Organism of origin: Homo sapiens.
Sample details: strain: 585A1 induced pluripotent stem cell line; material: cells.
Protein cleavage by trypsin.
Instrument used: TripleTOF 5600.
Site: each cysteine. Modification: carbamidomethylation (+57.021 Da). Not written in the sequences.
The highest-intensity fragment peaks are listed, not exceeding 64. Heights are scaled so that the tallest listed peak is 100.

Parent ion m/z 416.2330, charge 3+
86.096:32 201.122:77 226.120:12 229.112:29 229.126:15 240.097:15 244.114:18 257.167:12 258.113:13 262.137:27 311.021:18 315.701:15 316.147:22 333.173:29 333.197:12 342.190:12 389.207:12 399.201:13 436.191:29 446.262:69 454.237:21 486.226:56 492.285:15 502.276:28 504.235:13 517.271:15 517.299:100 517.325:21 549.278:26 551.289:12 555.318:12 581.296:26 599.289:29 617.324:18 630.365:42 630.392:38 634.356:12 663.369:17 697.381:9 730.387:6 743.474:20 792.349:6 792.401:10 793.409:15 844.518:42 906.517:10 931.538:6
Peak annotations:
| m/z | ion |
|---|---|
| 262.137 | y(2) |
| 333.173 | y(3) |
| 446.262 | y(4) |
| 517.299 | y(5) |
| 630.392 | y(6) |
| 315.701 | y(6) 2+ |
| 743.474 | y(7) |
| 844.518 | y(8) |
| 931.538 | y(9) |
| 316.147 | b(3) |
| 504.235 | b(5) |
| 617.324 | b(6) |
| 730.387 | b(7) |
| 486.226 | b(5)-H2O |
| 201.122 | a(2) |
| 86.096 | imm. L/I |
Proposed sequence: DISSTLIALADK
Match confidence: 0.99
Modified residues: none
Molecular formula: C54H95N13O20
Calculated mass: 1245.6816 Da
Explained intensity: 52%
Backbone bonds with an ion: 8 of 11
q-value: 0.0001
Species: Homo sapiens
Observed mass: 1245.677 Da
Order taken from the database: D1-S3, D11-K12